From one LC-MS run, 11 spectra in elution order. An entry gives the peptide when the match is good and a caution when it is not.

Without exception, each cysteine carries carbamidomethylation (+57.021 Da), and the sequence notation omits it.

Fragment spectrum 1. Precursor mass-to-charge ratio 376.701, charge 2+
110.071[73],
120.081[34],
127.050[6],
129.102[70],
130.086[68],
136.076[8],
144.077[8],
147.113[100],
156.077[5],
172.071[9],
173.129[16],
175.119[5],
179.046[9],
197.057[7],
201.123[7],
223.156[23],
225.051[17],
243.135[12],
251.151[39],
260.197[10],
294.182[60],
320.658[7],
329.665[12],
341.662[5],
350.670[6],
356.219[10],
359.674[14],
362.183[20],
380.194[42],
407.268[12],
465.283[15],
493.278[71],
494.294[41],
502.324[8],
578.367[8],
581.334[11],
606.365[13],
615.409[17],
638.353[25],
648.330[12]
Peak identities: 147.113 = y1, 294.182 = y2, 407.268 = y3, 494.294 = y4, 581.334 = y5, 638.353 = y6, 172.071 = b2, 129.102 = y1-H2O, 130.086 = y1-NH3, 144.077 = a2, 120.081 = imm F
Interpretation: NGSSLFK
P(correct): 95%
Protein match: H1 histone family, member X (h1-10, Q802U8); Location: 58-64; Order taken from the database: none

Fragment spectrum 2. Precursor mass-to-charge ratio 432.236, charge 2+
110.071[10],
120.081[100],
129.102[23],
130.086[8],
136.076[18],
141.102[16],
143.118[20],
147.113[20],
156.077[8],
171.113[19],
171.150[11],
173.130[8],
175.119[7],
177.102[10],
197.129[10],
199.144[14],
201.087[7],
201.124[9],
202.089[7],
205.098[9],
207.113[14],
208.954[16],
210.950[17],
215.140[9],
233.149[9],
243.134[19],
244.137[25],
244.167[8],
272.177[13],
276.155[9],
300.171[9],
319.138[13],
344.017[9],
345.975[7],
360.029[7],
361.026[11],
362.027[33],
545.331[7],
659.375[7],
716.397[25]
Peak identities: 147.113 = y1, 276.155 = y2, 545.331 = y5, 659.375 = y6, 716.397 = y7, 205.098 = b2, 319.138 = b3, 129.102 = y1-H2O, 130.086 = y1-NH3, 177.102 = a2, 120.081 = imm F
Interpretation: FGNIGVEK
P(correct): 80%

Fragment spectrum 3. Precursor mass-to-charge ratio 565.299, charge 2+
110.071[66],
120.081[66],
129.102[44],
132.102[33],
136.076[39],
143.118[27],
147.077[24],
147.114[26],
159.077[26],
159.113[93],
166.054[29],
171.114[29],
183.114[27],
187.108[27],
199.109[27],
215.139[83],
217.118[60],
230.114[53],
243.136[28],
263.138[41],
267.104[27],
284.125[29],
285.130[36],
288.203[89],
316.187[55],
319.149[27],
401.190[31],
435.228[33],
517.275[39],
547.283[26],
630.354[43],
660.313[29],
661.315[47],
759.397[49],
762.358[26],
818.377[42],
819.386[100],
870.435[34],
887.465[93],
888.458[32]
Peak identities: 288.203 = y2, 517.275 = y4, 630.354 = y5, 759.397 = y6, 887.465 = y7, 243.136 = b2, 870.435 = y7-NH3, 435.228 = y7-H2O(2+), 215.139 = a2
Interpretation: LEQEINDLR
P(correct): 90%
Order taken from the database: L1-E2, N6-D7, L8-R9

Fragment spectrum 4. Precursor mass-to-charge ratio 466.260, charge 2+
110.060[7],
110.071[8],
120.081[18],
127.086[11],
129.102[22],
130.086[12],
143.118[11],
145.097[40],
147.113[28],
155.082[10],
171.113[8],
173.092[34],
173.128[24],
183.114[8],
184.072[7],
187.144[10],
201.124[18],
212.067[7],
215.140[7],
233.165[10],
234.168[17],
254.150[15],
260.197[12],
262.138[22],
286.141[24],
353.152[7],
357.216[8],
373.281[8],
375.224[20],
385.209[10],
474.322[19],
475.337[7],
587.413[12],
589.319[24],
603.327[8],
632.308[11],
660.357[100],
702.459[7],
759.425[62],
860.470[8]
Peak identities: 147.113 = y1, 262.138 = y2, 375.224 = y3, 589.319 = y5, 660.357 = y6, 759.425 = y7, 860.470 = y8, 173.092 = b2, 129.102 = y1-H2O, 130.086 = y1-NH3, 357.216 = y3-H2O, 155.082 = b2-H2O, 254.150 = b3-H2O, 145.097 = a2, 143.118 = int VA-CO, 171.113 = int VA, 173.128 = int TV-CO, 183.114 = int TV-H2O, 201.124 = int TV, 286.141 = int VAD, 385.209 = int VADV
Interpretation: ATVADVLDK
P(correct): 99%
Protein match: Peroxisomal multifunctional enzyme type 2 (hsd17b4, Q8AYH1); Location: 420-428; Order taken from the database: D5-V6

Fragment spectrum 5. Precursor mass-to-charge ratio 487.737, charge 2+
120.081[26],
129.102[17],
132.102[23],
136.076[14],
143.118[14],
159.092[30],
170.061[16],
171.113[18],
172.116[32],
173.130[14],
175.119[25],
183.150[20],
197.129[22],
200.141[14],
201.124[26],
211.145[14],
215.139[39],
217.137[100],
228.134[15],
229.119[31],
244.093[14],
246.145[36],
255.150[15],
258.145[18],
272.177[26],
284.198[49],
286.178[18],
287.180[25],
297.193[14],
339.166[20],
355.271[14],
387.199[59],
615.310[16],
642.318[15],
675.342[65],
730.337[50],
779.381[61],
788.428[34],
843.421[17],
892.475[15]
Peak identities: 175.119 = y1, 387.199 = y3, 615.310 = y5, 730.337 = y6, 843.421 = y7, 217.137 = a2
Interpretation: MLDIDPDR
P(correct): 90%
Protein match: Acetyl-CoA acetyltransferase, mitochondrial (acat1, Q6AZA0); Location: 359-366; Order taken from the database: I4-D5, P6-D7

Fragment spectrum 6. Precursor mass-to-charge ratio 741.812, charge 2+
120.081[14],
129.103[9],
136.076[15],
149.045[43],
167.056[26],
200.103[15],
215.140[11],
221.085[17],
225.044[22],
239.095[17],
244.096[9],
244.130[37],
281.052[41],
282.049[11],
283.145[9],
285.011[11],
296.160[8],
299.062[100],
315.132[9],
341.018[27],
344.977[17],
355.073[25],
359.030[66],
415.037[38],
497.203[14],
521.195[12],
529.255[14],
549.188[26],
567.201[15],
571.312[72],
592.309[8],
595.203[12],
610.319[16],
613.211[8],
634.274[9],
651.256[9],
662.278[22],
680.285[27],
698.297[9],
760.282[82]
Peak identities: none
Interpretation: unassigned

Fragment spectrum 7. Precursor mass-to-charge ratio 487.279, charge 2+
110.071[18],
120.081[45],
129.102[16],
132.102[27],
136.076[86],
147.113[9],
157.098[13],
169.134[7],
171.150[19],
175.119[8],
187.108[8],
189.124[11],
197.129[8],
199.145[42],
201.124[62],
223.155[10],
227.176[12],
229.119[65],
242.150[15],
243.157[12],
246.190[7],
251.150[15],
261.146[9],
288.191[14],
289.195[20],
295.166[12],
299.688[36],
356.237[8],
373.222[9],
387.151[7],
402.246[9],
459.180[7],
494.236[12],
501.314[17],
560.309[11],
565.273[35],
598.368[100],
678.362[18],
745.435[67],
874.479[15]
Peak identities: 175.119 = y1, 402.246 = y3, 501.314 = y4, 598.368 = y5, 299.688 = y5(2+), 745.435 = y6, 373.222 = y6(2+), 874.479 = y7, 229.119 = b2, 201.124 = a2, 169.134 = int PV-CO, 197.129 = int PV, 120.081 = imm F
Interpretation: VEFPVQVR
P(correct): 95%
Protein match: Alpha-mannosidase 2C1 (man2c1, A0A8M3B7A6); Location: 816-823; Order taken from the database: Q6-V7

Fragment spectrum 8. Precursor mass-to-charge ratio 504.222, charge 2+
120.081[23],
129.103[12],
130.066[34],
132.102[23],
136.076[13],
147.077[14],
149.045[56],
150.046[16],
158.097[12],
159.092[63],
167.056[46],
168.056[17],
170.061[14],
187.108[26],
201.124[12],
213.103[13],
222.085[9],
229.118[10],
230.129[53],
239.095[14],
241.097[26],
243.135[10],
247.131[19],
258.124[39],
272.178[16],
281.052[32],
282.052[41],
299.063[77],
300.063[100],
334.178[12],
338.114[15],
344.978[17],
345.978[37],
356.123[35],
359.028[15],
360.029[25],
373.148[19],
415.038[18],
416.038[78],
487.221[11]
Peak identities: none
Interpretation: unidentified

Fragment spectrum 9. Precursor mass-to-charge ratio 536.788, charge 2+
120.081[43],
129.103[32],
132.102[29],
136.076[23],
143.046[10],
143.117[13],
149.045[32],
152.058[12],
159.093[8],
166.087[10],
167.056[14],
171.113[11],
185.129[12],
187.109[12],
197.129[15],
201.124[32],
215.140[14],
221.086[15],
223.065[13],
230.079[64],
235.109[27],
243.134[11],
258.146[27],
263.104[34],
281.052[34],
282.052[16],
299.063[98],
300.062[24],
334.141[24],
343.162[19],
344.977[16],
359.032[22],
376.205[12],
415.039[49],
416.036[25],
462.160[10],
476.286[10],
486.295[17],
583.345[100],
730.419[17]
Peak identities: 486.295 = y4, 583.345 = y5, 730.419 = y6, 230.079 = b2, 343.162 = b3, 129.103 = y1-H2O, 120.081 = imm F
Interpretation: DNLFPPELK
P(correct): 75%

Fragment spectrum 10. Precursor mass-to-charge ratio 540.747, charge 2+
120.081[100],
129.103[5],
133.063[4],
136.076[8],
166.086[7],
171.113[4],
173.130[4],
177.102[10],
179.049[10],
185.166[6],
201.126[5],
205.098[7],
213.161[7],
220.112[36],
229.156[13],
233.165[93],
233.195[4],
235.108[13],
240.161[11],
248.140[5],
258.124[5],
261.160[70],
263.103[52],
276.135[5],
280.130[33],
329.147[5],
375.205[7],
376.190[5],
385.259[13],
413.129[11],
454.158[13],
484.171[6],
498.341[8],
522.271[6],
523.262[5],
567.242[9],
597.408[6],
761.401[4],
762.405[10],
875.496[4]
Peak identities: none
Interpretation: no reliable match

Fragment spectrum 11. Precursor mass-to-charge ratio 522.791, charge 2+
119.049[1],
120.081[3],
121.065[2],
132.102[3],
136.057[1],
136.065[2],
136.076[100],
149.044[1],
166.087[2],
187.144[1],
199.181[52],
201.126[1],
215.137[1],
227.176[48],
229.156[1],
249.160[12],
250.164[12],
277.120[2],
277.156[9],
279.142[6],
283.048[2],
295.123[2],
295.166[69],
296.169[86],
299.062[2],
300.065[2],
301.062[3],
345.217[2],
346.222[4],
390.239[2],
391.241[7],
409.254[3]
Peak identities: none
Interpretation: none found

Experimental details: Sample: Danio rerio. Recorded for this sample: material: gut; genotype: wild type. Enzymatic digestion was performed using trypsin. The mass spectrometer used was Orbitrap Exploris 480, with HCD as the fragmentation method.